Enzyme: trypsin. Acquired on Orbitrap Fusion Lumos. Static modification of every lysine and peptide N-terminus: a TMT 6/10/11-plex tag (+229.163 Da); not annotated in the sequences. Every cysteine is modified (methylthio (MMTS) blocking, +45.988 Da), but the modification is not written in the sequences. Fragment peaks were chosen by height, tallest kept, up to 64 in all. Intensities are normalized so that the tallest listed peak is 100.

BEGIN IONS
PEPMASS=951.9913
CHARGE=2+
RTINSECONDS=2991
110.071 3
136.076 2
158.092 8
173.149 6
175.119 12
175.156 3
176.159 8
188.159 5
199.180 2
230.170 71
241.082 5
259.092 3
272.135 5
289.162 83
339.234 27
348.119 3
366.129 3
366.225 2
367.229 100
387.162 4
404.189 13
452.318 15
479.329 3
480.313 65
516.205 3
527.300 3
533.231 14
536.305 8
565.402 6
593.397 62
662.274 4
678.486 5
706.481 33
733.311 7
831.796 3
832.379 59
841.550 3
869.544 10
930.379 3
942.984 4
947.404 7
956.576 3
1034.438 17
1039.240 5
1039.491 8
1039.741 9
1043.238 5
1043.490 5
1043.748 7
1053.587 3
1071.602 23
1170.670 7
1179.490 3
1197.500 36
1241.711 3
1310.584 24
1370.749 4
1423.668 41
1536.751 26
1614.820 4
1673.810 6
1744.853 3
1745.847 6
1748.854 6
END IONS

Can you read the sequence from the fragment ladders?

Precursor record: m/z 951.9913 | charge 2+ | neutral mass 1901.968 Da.

y ions in order from the C-terminus, measured from water plus a proton (19.018):
y1 175.119: +156.101 = R
y? 289.162: +114.043 = a gap consistent with N, or G + G
y? 404.189: +115.027 = D
y? 533.231: +129.042 = E
y? 662.274: +129.043 = a gap consistent with E
y? 733.311: +71.037 = A
y? 832.379: +99.068 = V
y? 947.404: +115.025 = D
y? 1034.438: +87.034 = S
y? 1197.500: +163.062 = Y
y? 1310.584: +113.084 = L/I
y? 1423.668: +113.084 = L/I
y? 1536.751: +113.083 = L/I
Gap from the last y ion to MH+: 366.22 = H with the terminal +229.16

b series (read from the N-terminus; start 1.007, a proton):
b1 367.229: +366.222 = H with the terminal +229.16
b2 480.313: +113.084 = L/I
b3 593.397: +113.084 = L/I
b4 706.481: +113.084 = L/I
b5 869.544: +163.063 = Y
b6 956.576: +87.032 = S
b7 1071.602: +115.026 = D
b8 1170.670: +99.068 = V
b9 1241.711: +71.041 = A
b10 1370.749: +129.038 = a gap consistent with E
b12 1614.820: +244.071 = a gap that could be D + E, or M(+15.99) + P
Gap between the last b ion and the whole peptide (MH+, less water): 270.14 = a gap that could be N + R

Partial sequence: HLLLYSDVA(129.038 Da)ED(114.043 Da)R. L stands for leucine or isoleucine, which have the same mass.

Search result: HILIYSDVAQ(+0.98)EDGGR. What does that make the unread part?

129.038: Q(+0.98), 129.043 by calculation
114.043: GG, 114.043 by calculation
Peptide mass: 1901.969 Da (calculated).

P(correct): 0.99
Interpreted peaks: 367.229: b1, 289.162: y3, 230.170: cleaved tag, 480.313: b2, 593.397: b3, 832.379: y8, 1423.668: y13, 1197.500: y11, 706.481: b4, 339.234: a1, 1536.751: y14, 1310.584: y12, 1071.602: b7, 1034.438: y10, 452.318: a2, 533.231: y5, 404.189: y4, 175.119: y1, 869.544: b5, 158.092: y1-NH3, 536.305: b7^2, 947.404: y9, 733.311: y7, 1170.670: b8, 565.402: a3, 241.082: int. Q(+0.98)E-H2O, 678.486: a4, 272.135: y3-NH3, 942.984: precursor-H2O^2, 387.162: y4-NH3, 1614.820: b12, 662.274: y6, 1370.749: b10, 527.300: b7-H2O^2, 841.550: a5, 366.129: int. YSD, 1241.711: b9, 956.576: b6, 110.071: imm(H), 516.205: y5-NH3, 259.092: int. Q(+0.98)E, 348.119: int. YSD-H2O, 1053.587: b7-H2O, 930.379: y9-NH3, 1179.490: y11-H2O, 136.076: imm(Y)